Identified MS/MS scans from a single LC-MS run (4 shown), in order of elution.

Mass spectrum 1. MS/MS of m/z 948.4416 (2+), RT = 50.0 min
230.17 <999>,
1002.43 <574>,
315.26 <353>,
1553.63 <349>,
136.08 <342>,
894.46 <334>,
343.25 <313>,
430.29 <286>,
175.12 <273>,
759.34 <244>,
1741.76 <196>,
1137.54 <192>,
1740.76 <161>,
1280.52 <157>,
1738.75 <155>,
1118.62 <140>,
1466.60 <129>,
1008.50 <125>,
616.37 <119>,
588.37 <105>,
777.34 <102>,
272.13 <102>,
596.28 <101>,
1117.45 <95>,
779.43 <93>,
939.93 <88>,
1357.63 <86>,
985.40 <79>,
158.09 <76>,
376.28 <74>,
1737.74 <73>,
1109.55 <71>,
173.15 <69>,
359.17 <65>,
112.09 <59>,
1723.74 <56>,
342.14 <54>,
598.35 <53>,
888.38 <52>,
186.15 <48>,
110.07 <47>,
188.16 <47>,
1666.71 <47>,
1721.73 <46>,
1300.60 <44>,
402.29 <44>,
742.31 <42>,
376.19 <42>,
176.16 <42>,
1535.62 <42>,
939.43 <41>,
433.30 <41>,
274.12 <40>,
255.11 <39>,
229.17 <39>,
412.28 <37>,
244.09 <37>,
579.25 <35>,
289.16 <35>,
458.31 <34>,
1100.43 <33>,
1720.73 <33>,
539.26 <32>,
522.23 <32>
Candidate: [+229.1629]-ISWYDNEYGYSNR, 0.99
Mods: a TMT 6/10/11-plex tag on the N-terminus; Bonds covered: 12 of 12; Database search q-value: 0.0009
Peak labels:
y1 +R 175.12
y2 +N 289.16
y3 +S 376.19
y4 +Y 539.26
y5 +G 596.28
y6 +Y 759.34
y7 +E 888.38
y8 +N 1002.43
y9 +D 1117.45
y10 +Y 1280.52
y11 +W 1466.60
y12 +S 1553.63
b1 +[+229.1629]-I 343.25
b2 +S 430.29
b3 +W 616.37
b4 +Y 779.43
b5 +D 894.46
b6 +N 1008.50
b7 +E 1137.54
b8 +Y 1300.60
b9 +G 1357.63
y1-NH3 158.09
y2-NH3 272.13
y3-NH3 359.17
y4-NH3 522.23
y5-NH3 579.25
y6-NH3 742.31
y8-NH3 985.40
y9-NH3 1100.43
y12-H2O 1535.62
b2-H2O 412.28
b3-H2O 598.35
a1 315.26
a2 402.29
a3 588.37
prec-H2O++ 939.43
prec-NH3++ 939.93
int(NE) 244.09
int(SW) 274.12
Imm-R-NH3 112.09
Imm-Y 136.08
whole tag 230.17

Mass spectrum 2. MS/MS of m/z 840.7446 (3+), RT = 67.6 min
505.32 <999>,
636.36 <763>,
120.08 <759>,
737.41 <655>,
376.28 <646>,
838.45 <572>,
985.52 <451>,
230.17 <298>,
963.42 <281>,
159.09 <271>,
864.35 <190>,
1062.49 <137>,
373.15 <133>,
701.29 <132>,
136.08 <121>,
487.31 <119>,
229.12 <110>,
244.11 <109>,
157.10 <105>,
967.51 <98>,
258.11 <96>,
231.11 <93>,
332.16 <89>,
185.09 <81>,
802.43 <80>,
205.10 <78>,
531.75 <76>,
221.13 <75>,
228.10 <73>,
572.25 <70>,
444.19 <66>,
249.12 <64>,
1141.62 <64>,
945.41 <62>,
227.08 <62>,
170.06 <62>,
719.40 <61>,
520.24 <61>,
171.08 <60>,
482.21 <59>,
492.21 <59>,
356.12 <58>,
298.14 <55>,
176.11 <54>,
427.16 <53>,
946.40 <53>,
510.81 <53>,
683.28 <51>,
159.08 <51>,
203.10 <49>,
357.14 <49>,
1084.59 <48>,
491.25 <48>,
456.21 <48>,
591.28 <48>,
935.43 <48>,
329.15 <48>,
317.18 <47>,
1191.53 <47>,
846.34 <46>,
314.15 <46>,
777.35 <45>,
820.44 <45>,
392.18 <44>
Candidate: WGEAGAEYVVESTGVFTTMEK[+229.1629], 0.99
Mods: a TMT 6/10/11-plex tag on K21; Bonds covered: 17 of 20; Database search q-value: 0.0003
Peak labels:
y1 +K[+229.1629] 376.28
y2 +E 505.32
y3 +M 636.36
y4 +T 737.41
y5 +T 838.45
y6 +F 985.52
y7 +V 1084.59
y8 +G 1141.62
b2 +WG 244.11
b3 +E 373.15
b4 +A 444.19
b6 +GA 572.25
b7 +E 701.29
b8 +Y 864.35
b9 +V 963.42
b10 +V 1062.49
b11 +E 1191.53
y2-H2O 487.31
y4-H2O 719.40
y5-H2O 820.44
y6-H2O 967.51
b7-H2O 683.28
b8-H2O 846.34
b9-H2O 945.41
a9 935.43
int(GV) 157.10
int(TG) 159.08
int(TT-H2O) 185.09
int(TT) 203.10
int(FT-CO) 221.13
int(VE) 229.12
int(FT-H2O) 231.11
int(FT) 249.12
int(GEA) 258.11
int(EAGA) 329.15
int(EYV) 392.18
int(EYVV) 491.25
Imm-F 120.08
Imm-Y 136.08
Imm-W 159.09
whole tag 230.17

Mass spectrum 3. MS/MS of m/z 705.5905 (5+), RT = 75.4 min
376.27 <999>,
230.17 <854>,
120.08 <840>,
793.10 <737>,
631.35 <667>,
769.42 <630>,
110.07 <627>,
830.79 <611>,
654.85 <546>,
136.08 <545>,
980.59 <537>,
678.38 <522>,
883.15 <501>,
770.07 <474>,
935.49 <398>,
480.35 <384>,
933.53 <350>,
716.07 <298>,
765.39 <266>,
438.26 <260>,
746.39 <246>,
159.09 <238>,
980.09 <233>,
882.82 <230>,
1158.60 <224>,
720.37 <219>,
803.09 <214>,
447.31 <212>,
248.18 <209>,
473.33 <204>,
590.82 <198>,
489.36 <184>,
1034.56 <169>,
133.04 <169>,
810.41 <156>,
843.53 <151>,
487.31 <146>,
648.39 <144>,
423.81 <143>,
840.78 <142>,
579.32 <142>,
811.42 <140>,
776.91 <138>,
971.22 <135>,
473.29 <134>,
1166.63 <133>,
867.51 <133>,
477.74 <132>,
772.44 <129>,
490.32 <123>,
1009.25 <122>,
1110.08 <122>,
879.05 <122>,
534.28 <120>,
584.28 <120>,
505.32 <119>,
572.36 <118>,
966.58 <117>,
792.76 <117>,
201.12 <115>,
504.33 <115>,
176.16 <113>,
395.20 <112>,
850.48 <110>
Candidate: VSHALAEGLGVIAC[+57.0215]IGEK[+229.1629]LDEREAGITEK[+229.1629], 0.90
Mods: carbamidomethylation on C14, a TMT 6/10/11-plex tag on K18 and a TMT 6/10/11-plex tag on K29; Bonds covered: 13 of 28; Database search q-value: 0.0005; Protein's organism: Mus musculus
Peak labels:
y1 +K[+229.1629] 376.27
y2 +E 505.32
y9++ 631.35
y14+++ 678.38
y15+++ +I 716.07
y16+++ +C[+57.0215] 769.42
y17+++ +A 793.10
y18+++ +I 830.79
y20+++ +GV 882.82
b4 395.20
b6 +LA 579.32
b8 +EG 765.39
b10 +LG 935.49
b11 +V 1034.56
y2-H2O 487.31
Imm-H 110.07
Imm-C(cam) 133.04
whole tag 230.17
y20+++ 13C 883.15

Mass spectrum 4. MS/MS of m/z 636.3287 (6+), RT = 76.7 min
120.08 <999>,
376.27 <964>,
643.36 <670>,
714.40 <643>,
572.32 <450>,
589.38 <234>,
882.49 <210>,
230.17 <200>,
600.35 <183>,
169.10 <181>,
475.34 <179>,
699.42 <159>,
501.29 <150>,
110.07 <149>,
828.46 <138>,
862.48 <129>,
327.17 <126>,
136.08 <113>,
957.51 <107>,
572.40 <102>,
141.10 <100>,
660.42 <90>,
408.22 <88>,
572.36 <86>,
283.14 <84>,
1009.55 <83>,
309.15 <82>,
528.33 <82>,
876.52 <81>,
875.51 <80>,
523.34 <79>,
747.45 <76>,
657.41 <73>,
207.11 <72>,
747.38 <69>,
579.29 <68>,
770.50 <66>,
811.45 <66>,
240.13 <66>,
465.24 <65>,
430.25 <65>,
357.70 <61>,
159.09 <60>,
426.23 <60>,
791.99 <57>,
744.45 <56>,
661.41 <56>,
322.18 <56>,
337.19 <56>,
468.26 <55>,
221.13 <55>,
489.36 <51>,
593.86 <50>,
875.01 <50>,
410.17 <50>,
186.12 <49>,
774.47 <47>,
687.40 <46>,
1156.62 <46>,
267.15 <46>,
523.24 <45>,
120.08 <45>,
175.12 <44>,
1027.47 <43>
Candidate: [+229.1629]-AEAAAAPAPAAGPGQMSFTFASPTQVFFDSANVK[+229.1629], 0.90
Mods: a TMT 6/10/11-plex tag on the N-terminus and a TMT 6/10/11-plex tag on K34; Bonds covered: 15 of 33; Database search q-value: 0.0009; Protein's organism: Mus musculus
Peak labels:
y1 +K[+229.1629] 376.27
y2 +V 475.34
y3 +N 589.38
y4 +A 660.42
y5 +S 747.45
y6 +D 862.48
y7 +F 1009.55
y8 +F 1156.62
b2 +[+229.1629]-AE 430.25
b3 +A 501.29
b4 +A 572.32
b5 +A 643.36
b6 +A 714.40
b7 +P 811.45
b8 +A 882.49
y3-NH3 572.36
int(AP-CO) 141.10
int(AP) 169.10
int(AAP) 240.13
int(PGQ) 283.14
int(PTQ-H2O) 309.15
int(PTQ) 327.17
int(APAP) 337.19
int(PAPAA) 408.22
int(FFD) 410.17
int(PTQV) 426.23
int(PAPAAG) 465.24
Imm-F 120.08
whole tag 230.17

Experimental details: Organism: Mus musculus. Tissue lysis in RIPA, acetone precipitation, trypsin digestion, TMT11plex labelling, ZIC-HILIC glycopeptide enrichment; Vanquish Neo nanoLC, Orbitrap Exploris 240, DDA stepped HCD. Conditions of this sample: strain: C57BL/6N; sex: male and female mixed in TMT set. The peptides result from digestion with trypsin. Instrument = Orbitrap Exploris 240; fragmentation = HCD.